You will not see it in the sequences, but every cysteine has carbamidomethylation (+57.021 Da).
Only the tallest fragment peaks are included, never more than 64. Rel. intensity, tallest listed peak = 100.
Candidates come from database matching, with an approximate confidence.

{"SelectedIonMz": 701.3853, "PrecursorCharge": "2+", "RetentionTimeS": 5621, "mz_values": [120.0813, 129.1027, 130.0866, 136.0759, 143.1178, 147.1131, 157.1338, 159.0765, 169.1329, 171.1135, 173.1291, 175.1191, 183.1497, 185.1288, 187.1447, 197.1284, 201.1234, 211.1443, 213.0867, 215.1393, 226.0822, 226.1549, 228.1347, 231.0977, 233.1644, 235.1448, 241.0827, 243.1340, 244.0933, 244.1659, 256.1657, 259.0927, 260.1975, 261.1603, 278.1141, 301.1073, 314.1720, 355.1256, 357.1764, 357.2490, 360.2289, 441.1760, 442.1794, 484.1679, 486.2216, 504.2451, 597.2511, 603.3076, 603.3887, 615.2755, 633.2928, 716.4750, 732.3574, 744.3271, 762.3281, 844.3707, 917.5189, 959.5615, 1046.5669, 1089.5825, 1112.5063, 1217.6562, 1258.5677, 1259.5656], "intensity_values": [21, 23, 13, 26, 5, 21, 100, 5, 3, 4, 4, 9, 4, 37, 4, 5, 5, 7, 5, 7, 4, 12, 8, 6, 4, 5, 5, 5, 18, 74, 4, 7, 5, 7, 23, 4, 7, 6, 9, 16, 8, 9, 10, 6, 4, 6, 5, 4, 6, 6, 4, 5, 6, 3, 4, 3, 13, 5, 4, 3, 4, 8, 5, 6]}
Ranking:
- AIEENELFVIPK (confidence 99%)
Mods: none
Chemical formula: C65H104N14O20
Theoretical neutral mass: 1400.7551 Da
Precursor error: +0.7 ppm
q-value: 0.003
Measured neutral mass: 1400.756 Da
Residues the ladder does not order: A1-I2, N5-E6, F8-V9
Explained peaks: 120.0813 F immonium, 129.1027 y1-H2O, 130.0866 y1-NH3, 147.1131 y1, 157.1338 a2, 183.1497 int(IP-CO), 185.1288 b2, 211.1443 int(IP), 215.1393 int(IE-CO), 226.0822 int(EN-H2O), 226.1549 y2-H2O, 231.0977 int(EE-CO), 233.1644 int(LF-CO), 241.0827 int(EE-H2O), 243.1340 int(IE), 244.0933 int(EN), 244.1659 y2, 259.0927 int(EE), 261.1603 int(LF), 314.1720 b3, 357.1764 int(NEL), 357.2490 y3, 360.2289 int(LFV), 486.2216 int(IEEN), 504.2451 int(NELF), 603.3887 y5, 716.4750 y6, 959.5615 y8, 1217.6562 y10

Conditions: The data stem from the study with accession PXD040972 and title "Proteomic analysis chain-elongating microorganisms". Conditions of this sample: organism: Clostridium kluyveri-dominated enrichment culture; material: cell pellet; medium: mineral medium. Digestion: trypsin. Acquisition details: instrument Q Exactive, fragmentation HCD.